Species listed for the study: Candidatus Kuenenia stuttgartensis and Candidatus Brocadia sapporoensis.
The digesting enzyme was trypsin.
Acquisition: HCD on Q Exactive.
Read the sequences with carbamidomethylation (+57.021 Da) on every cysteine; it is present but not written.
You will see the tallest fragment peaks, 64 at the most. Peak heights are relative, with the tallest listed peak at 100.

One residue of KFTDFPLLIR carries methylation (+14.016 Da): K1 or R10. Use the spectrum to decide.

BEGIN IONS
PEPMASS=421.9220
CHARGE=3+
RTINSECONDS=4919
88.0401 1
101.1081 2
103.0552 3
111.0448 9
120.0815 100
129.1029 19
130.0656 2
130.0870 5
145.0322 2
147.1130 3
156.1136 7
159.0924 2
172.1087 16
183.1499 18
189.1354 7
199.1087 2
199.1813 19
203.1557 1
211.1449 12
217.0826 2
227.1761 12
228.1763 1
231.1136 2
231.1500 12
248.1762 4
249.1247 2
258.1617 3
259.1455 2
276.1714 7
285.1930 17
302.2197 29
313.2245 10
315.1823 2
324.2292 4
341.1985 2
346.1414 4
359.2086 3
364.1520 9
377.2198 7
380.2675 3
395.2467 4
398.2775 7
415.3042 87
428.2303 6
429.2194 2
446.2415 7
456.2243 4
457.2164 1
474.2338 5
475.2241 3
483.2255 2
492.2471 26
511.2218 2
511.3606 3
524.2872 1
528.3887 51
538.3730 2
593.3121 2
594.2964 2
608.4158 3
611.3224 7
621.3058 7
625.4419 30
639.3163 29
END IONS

Modification site R10, peptide KFTDFPLLIR[Methyl]. The evidence from y_3 at 415.3042, y_4 at 528.3887 and y_5 at 625.4419 fits R10 and not K1.

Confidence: 90%
Ions assigned: [(120.0815, "Imm-F"), (415.3042, "y_3"), (528.3887, "y_4"), (625.4419, "y_5"), (302.2197, "y_2"), (639.3163, "b_5"), (492.2471, "b_4"), (199.1813, "LL-CO internal"), (183.1499, "PL-CO internal"), (285.1930, "y_2-NH3"), (172.1087, "y_1-NH3"), (211.1449, "PL internal"), (227.1761, "LL internal"), (313.2245, "y_5^2"), (364.1520, "FTD internal"), (377.2198, "b_3"), (398.2775, "y_3-NH3"), (621.3058, "b_5-H2O"), (276.1714, "b_2"), (189.1354, "y_1"), (611.3224, "a_5"), (474.2338, "b_4-H2O"), (324.2292, "PLL internal"), (248.1762, "a_2"), (346.1414, "FTD-H2O internal"), (359.2086, "b_3-H2O"), (475.2241, "b_4-NH3"), (608.4158, "y_5-NH3"), (511.3606, "y_4-NH3"), (258.1617, "b_2-H2O"), (249.1247, "FT internal"), (101.1081, "a_1"), (217.0826, "TD internal"), (511.2218, "FTDF internal"), (259.1455, "b_2-NH3"), (231.1136, "FT-H2O internal"), (88.0401, "Imm-D")]